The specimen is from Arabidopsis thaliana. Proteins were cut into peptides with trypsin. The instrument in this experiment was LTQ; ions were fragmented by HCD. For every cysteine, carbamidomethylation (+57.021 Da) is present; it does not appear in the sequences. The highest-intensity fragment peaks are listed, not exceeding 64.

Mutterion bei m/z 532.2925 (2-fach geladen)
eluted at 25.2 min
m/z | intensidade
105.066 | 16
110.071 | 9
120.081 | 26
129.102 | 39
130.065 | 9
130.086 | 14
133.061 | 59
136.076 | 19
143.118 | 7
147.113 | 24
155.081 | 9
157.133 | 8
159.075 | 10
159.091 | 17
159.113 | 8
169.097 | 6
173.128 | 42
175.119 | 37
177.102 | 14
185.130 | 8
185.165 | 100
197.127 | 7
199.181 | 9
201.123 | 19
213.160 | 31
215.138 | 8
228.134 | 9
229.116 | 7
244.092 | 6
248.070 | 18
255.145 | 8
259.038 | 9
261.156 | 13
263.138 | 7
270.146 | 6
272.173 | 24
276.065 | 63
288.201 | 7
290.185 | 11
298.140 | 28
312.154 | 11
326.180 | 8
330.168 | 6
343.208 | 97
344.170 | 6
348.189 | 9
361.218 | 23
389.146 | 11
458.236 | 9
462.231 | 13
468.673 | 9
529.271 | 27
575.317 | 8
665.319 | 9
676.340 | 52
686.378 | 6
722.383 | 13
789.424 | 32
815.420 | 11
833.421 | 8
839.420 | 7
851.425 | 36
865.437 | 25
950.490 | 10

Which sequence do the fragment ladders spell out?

Precursor at m/z 532.2925 and 2+, hence neutral mass 1062.570 Da.

In the y series, reading runs from the C-terminus and begins at water plus a proton (19.018):
y1 147.113: +128.095 = K
y2 261.156: +114.043 = N
y3 348.189: +87.033 = S
y4 462.231: +114.042 = N
y5 575.317: +113.086 = L/I
y6 722.383: +147.066 = F
y7 851.425: +129.042 = E
y8 950.490: +99.065 = V
What remains between the final y ion and the whole peptide (MH+)? 113.09 = L/I

The match is IVEFLNSNK (calculated mass 1062.571 Da). The mass differences alone cannot distinguish L from I.

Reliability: very strong
Explained peaks: 120.081 [immonium F] | 129.102 [y1-H2O] | 130.086 [y1-NH3] | 147.113 [y1] | 185.165 [a2] | 213.160 [b2] | 261.156 [y2] | 348.189 [y3] | 462.231 [y4] | 575.317 [y5] | 722.383 [y6] | 833.421 [y7-H2O] | 851.425 [y7] | 950.490 [y8]